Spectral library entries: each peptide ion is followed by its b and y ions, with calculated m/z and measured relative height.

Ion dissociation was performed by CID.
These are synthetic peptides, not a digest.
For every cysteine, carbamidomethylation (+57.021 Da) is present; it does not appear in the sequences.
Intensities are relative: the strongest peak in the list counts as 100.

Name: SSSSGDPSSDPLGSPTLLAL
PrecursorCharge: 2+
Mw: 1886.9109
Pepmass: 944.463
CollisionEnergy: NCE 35
MZ;intensity %;Annotation
316.223;8;y3
406.157;4;b5
429.307;8;y4
521.184;81;b6
627.408;54;y6
705.269;23;b8
714.440;19;y7
771.461;35;y8
792.301;42;b9
907.328;100;b10
981.598;69;y10
1096.625;31;y11
1117.464;65;b12
1174.486;19;b13
1183.657;12;y12
1261.518;54;b14
1367.742;50;y14
1459.618;12;b16
1539.790;8;y16
1572.702;31;b17
1685.786;12;b18

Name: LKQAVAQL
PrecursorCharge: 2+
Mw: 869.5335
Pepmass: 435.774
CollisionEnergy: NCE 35
MZ;intensity %;Annotation
132.102;19;y1
242.186;38;b2
260.160;22;y2
306.197;6;b6^2
331.198;72;y3
370.245;91;b3
379.232;38;y7^2
430.266;6;y4
441.282;12;b4
501.303;3;y5
540.350;100;b5
611.388;38;b6
629.362;41;y6
739.446;56;b7
757.457;9;y7

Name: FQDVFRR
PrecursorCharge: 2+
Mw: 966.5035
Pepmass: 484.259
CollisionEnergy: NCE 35
MZ;intensity %;Annotation
175.119;24;y1
276.134;17;b2
289.182;100;y4^2
331.220;3;y2
346.696;20;y5^2
391.161;19;b3
397.203;1;b6^2
410.725;11;y6^2
478.288;12;y3
490.230;1;b4
577.357;14;y4
637.298;1;b5
692.384;14;y5
793.399;22;b6

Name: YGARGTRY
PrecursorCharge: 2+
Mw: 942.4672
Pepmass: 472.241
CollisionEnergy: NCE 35
MZ;intensity %;Annotation
182.081;3;y1
221.092;2;b2
381.704;8;b7^2
390.709;100;y7^2
439.230;1;y3
448.230;2;b4
496.251;4;y4
606.299;1;b6
762.401;2;b7